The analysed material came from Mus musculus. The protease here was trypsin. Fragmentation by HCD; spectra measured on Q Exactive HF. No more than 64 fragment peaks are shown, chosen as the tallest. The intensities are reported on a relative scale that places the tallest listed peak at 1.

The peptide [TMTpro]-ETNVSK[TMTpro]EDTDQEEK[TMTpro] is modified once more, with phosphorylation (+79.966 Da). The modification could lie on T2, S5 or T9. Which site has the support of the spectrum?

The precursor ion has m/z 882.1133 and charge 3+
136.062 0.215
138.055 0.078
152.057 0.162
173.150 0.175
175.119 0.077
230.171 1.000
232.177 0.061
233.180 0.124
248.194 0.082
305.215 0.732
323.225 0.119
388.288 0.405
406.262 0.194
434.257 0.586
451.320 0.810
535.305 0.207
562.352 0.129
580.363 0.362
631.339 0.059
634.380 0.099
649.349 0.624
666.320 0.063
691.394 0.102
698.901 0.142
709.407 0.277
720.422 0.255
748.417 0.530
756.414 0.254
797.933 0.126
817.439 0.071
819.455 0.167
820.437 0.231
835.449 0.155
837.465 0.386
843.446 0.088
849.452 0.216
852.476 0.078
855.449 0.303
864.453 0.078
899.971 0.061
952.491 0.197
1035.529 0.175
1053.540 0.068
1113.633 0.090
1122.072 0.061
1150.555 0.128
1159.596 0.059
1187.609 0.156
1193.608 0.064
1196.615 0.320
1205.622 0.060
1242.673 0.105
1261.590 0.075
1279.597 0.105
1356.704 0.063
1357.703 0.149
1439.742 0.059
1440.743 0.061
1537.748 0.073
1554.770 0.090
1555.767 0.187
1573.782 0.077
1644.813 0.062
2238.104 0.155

site: T9 | peptide: [TMTpro]-ETNVSK[TMTpro]EDT[Phospho]DQEEK[TMTpro]. When tested against b7(2+) at 698.901, b8(2+) at 756.414 and b5 at 835.449, the placement at T9 holds and the placement at S5 does not. There is a fit between b3 at 649.349, b4 at 748.417 and b8(2+) at 756.414 and T9, and none between b3 at 649.349, b4 at 748.417 and b8(2+) at 756.414 and T2.

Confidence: very strong
Peak labels: 305.215 = whole tag | 406.262 = a1 | 434.257 = b1 | 451.320 = y1 | 535.305 = b2 | 562.352 = y2-H2O | 580.363 = y2 | 631.339 = b3-H2O | 634.380 = b6(2+) | 649.349 = b3 | 691.394 = y3-H2O | 698.901 = b7(2+) | 709.407 = y3 | 720.422 = a4 | 748.417 = b4 | 756.414 = b8(2+) | 797.933 = b9-H3PO4(2+) | 817.439 = b5-H2O | 819.455 = y4-H2O | 820.437 = y4-NH3 | 835.449 = b5 | 837.465 = y4 | 849.452 = parent-H3PO4(3+) | 855.449 = b10-H3PO4(2+) | 899.971 = y10-H3PO4(2+) | 952.491 = y5 | 1035.529 = y6-H3PO4 | 1150.555 = y7-H3PO4 | 1279.597 = y8-H3PO4